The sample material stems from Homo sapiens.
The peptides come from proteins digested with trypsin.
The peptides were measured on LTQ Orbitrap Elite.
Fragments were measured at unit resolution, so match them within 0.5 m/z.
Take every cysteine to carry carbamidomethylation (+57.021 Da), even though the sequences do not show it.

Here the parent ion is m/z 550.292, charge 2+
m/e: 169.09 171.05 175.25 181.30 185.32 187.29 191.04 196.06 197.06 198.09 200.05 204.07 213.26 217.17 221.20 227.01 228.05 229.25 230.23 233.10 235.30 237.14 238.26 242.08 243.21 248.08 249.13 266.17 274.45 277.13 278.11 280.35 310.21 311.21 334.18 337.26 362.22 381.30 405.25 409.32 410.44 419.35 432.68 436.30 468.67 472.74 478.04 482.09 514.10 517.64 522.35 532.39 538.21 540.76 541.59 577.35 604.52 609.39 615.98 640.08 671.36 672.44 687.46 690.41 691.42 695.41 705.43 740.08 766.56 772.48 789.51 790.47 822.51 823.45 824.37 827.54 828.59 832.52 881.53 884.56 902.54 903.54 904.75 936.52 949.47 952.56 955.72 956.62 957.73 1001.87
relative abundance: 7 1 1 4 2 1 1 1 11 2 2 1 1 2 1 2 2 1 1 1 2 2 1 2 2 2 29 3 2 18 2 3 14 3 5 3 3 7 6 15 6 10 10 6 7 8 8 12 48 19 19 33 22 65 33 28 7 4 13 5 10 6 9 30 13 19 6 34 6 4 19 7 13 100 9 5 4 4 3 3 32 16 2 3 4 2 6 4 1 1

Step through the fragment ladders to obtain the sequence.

The precursor ion at m/z 550.292 carries charge 2+, so its neutral mass is 1098.569 Da.

Here is the y series, read from the C-terminus and starting from water plus a proton (19.018):
y2 266.17: +247.15 = maybe C(+57.02) + S; order not shown
y3 337.26: +71.09 = A
y4 436.30: +99.04 = V
y6 695.41: +259.11 = maybe C(+57.02) + V, or K/Q + M; order not shown
y7 766.56: +71.15 = A
y8 823.45: +56.89 = G
y9 936.52: +113.07 = L/I
Subtract the last y ion from the whole peptide (MH+): 163.06 = Y

b series (read from the N-terminus; start 1.007, a proton):
b2 277.13: +276.12 = maybe E + F, or E + M(+15.99), or L/I + Y; order not shown
b3 334.18: +57.05 = G
b4 405.25: +71.07 = A
b(n) 949.47: +544.22 = a gap, not read here
How far from the last b ion to MH+ minus water? 132.10 = a gap, not read here

Given the precursor mass, the b ion at 949.47 and the y ion at 266.17 break bonds that are 115.06 apart: D

What the steps support is YLGA[259.11 Da]VAD[132.10 Da]; they leave the rest open. L stands for leucine or isoleucine, which have the same mass.

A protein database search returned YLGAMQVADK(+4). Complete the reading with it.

259.11 Da is MQ, whose residues add up to 259.099.
132.10 Da is K(+4), whose residues add up to 132.120.
Peptide mass: 1098.568 Da (calculated).

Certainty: almost certain, 99%
Fragment annotation: [(249.13, "a2 or y2-17"), (266.17, "y2"), (277.13, "b2"), (334.18, "b3"), (337.26, "y3"), (405.25, "b4"), (419.35, "y4-17"), (436.30, "y4"), (695.41, "y6"), (766.56, "y7"), (823.45, "y8"), (824.37, "y8 isotope"), (936.52, "y9"), (949.47, "b9")]